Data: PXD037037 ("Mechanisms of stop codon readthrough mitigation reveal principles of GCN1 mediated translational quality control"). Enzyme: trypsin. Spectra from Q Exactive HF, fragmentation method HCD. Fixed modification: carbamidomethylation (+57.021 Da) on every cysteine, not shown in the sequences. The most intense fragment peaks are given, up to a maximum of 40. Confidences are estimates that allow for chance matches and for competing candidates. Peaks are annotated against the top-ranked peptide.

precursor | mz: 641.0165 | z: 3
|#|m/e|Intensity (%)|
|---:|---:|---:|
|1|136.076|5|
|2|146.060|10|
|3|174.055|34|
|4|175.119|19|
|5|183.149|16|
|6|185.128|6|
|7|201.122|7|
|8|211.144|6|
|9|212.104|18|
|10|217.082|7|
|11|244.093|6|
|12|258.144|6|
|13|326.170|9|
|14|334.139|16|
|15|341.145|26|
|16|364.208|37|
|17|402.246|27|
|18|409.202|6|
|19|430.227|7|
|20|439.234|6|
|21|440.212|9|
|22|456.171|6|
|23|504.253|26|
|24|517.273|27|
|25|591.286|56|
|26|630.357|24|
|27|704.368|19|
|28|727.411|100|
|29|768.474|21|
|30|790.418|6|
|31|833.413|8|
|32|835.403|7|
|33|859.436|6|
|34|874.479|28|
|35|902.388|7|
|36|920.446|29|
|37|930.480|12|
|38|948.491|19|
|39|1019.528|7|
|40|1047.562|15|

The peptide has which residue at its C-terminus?
Arginine, R.

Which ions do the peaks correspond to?
y1 +R 175.12, y3 +LN 402.25, y4 +D 517.27, y5 +L 630.36, y6 +P 727.41, y6++ 364.21, y7 +F 874.48, b2 +LP 211.14, b7 790.42, b8++ +S 439.23, b9 +A 948.49, b10 +V 1047.56, b8-H2O 859.44, b8-H2O++ 430.23, b9-H2O 930.48, a2 183.15, internal-TV 201.12, internal-PN 212.10, internal-VSA 258.14, internal-PLD 326.17

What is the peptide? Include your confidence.
LPNHQTVSAVFPLDLNR - confident, 99%

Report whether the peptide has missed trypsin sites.
No missed cleavages.

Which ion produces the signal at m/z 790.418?
m/z 790.418 is labelled b7, which refers to the first 7 residues (LPNHQTV), charge 1+.

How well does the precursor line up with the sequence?
The theoretical value, m/z 641.0145, yields a relative error of +3.1 ppm.

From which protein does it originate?
Nicotinic receptor-associated protein 1 (gem-4, Q22422, Caenorhabditis elegans), residues 390 to 406.